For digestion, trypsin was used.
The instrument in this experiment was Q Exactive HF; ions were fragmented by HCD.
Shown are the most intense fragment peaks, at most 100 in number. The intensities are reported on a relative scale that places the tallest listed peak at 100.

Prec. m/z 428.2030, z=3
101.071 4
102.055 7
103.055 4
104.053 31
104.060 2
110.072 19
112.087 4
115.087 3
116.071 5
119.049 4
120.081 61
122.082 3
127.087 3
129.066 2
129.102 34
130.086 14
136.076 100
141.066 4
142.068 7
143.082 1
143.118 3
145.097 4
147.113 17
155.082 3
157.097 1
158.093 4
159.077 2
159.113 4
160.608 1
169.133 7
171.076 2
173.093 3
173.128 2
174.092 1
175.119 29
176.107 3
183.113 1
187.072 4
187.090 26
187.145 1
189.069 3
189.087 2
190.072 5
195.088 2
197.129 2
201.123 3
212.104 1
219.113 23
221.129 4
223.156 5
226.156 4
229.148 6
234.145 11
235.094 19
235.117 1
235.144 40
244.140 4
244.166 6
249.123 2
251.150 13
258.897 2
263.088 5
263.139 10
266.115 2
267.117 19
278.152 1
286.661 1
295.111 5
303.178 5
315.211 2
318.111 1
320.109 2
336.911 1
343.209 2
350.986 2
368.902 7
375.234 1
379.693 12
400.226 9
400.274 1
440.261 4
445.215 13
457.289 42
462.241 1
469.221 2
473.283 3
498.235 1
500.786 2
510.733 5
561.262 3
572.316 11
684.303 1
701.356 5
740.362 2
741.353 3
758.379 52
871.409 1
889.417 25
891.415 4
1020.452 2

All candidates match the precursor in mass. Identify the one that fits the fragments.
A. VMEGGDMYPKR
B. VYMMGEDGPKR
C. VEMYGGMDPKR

B fits best. Matched b and y ions per candidate: 2 for A, 13 for B and 2 for C.

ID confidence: almost certain
Assignments: 175.119 = y1; 457.289 = y4; 229.148 = y4++; 572.316 = y5; 286.661 = y5++; 701.356 = y6; 758.379 = y7; 379.693 = y7++; 889.417 = y8; 445.215 = y8++; 1020.452 = y9; 510.733 = y9++; 263.139 = b2; 158.093 = y1-NH3; 440.261 = y4-NH3; 278.152 = y5-NH3++; 740.362 = y7-H2O; 741.353 = y7-NH3; 871.409 = y8-H2O; 235.144 = a2; 127.087 = internal GP-CO; 155.082 = internal GP; 159.077 = internal GE-CO; 187.072 = internal GE; 189.069 = internal MG; 226.156 = internal PK; 235.094 = internal MM-CO; 263.088 = internal MM; 267.117 = internal YM-CO; 295.111 = internal YM; 318.111 = internal MGE; 320.109 = internal MMG; 102.055 = E immonium; 104.053 = M immonium; 112.087 = R-NH3 immonium; 136.076 = Y immonium